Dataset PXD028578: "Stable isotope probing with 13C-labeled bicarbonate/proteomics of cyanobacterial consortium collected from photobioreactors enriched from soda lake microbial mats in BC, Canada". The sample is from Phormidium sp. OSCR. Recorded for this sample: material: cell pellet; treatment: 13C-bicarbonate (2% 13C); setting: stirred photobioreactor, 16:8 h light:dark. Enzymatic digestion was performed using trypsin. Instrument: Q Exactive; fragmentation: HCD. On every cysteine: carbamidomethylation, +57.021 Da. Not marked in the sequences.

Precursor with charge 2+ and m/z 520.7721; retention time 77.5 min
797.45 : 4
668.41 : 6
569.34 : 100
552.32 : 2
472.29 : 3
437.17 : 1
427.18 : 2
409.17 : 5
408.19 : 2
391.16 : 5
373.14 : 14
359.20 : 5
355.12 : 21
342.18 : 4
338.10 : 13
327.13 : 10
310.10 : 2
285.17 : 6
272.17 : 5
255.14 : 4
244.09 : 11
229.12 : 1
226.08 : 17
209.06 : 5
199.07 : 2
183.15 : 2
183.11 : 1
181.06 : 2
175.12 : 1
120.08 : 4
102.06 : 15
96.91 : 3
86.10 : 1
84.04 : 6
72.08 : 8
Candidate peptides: {"DNEIPISPR": "very strong"}
Molecular formula: C44H73N13O16 | Monoisotopic mass: 1039.5298 Da | Precursor mass error: -0.2 ppm | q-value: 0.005 | Precursor neutral mass: 1039.530 Da | Order not shown by the fragments: D1-I4
Peak labels: y1 = 175.12; y2 = 272.17; y3 = 359.20; y4 = 472.29; y5 = 569.34; y5 2+ = 285.17; y2-NH3 = 255.14; y3-NH3 = 342.18; y5-NH3 = 552.32; internal NE-H2O = 226.08; internal NE = 244.09; E-H2O immonium = 84.04; L/I immonium = 86.10; E immonium = 102.06